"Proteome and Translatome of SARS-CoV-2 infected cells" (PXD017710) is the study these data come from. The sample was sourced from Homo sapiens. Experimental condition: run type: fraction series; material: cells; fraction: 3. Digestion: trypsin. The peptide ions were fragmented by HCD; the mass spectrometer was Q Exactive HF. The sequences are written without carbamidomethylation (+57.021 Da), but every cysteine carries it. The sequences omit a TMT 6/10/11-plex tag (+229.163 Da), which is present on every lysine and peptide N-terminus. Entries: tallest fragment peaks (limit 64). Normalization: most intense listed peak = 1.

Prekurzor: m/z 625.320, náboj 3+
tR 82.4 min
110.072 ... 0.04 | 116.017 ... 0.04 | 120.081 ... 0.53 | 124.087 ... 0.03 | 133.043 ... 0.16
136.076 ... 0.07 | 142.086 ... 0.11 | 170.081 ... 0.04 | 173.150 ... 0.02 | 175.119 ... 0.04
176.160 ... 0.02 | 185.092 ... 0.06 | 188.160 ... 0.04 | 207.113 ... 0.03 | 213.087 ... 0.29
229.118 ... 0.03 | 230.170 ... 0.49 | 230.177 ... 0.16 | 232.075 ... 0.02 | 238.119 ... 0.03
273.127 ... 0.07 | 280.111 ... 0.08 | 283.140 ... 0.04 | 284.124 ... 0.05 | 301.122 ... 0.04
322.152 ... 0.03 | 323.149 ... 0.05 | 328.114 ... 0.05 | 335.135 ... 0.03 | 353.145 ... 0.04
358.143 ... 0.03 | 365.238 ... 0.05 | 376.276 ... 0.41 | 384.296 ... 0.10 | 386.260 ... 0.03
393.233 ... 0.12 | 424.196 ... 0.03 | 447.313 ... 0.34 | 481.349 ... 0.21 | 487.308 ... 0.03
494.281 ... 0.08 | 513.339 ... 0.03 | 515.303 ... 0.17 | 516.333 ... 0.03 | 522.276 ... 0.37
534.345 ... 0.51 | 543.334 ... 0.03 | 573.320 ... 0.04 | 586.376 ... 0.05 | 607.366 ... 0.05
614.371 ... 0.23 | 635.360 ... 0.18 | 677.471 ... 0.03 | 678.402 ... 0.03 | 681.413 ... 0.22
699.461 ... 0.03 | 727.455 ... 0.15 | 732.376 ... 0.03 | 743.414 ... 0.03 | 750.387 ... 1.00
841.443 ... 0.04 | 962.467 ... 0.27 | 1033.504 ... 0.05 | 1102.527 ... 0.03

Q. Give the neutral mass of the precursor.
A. Multiplying (m/z − 1.00728) by 3 gives a neutral mass of 1872.938 Da.

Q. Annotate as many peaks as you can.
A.
376.276 y1
447.313 y2
534.345 y3
681.413 y4
841.443 y5
393.233 b1
522.276 b2
635.360 b3
750.387 b4
962.467 b6
1033.504 b7
516.333 y3-18
732.376 b4-18
365.238 a1
494.281 a2
607.366 a3
185.092 int DP-28
213.087 int DP
229.118 int ID
232.075 int AC
284.124 int PDA
328.114 int DPD
120.081 immonium F
133.043 immonium C(cam)
136.076 immonium Y
230.170 tag ion

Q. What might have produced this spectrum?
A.
#1 YQ(deam)IDPDACFSAK	0.99

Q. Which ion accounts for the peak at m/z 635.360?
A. Peak m/z 635.360 -> b3: the first 3 residues (YQI), charge 1+.

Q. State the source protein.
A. Non-selective voltage-gated ion channel VDAC1 (VDAC1, P21796), residues 225 to 236.

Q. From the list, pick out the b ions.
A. b1, b2, b3, b4, b6 and b7.